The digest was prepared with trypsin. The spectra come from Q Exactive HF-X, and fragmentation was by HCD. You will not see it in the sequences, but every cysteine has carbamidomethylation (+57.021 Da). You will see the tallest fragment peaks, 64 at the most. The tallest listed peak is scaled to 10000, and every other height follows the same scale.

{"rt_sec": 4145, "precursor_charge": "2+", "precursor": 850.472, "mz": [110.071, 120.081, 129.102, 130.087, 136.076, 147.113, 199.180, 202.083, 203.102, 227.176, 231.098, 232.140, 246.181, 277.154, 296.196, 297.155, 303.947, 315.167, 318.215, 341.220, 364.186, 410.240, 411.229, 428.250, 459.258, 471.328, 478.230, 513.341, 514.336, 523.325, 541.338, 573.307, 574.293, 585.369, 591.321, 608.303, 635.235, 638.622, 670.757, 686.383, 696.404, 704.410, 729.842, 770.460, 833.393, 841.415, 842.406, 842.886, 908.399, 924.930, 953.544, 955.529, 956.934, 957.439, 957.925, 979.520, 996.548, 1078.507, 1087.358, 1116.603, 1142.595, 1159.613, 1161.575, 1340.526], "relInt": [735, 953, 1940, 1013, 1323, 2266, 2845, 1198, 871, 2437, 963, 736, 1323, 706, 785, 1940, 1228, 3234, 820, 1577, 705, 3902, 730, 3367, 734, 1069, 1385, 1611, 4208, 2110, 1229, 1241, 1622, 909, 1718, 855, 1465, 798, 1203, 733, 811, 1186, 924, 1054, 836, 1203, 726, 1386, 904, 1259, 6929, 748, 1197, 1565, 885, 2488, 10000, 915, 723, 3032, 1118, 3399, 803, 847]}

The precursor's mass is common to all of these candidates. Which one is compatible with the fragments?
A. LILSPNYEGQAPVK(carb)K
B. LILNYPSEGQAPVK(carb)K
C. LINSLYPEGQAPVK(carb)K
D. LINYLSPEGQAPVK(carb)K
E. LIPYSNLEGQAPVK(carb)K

It is C, LINSLYPEGQAPVK(carb)K.

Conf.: 90%
Matched peaks:
147.113 y1
318.215 y2
514.336 y4
585.369 y5
770.460 y7
996.548 y9
1159.613 y10
227.176 b2
341.220 b3
428.250 b4
541.338 b5
129.102 y1-18
130.087 y1-17
696.404 y6-17
979.520 y9-17
1142.595 y10-17
410.240 b4-18
411.229 b4-17
523.325 b5-18
686.383 b6-18
199.180 a2
513.341 a5
202.083 int(NS)
277.154 int(LY)
297.155 int(QAP)
315.167 int(INS)
364.186 int(SLY)
478.230 int(NSLY)
136.076 immonium Y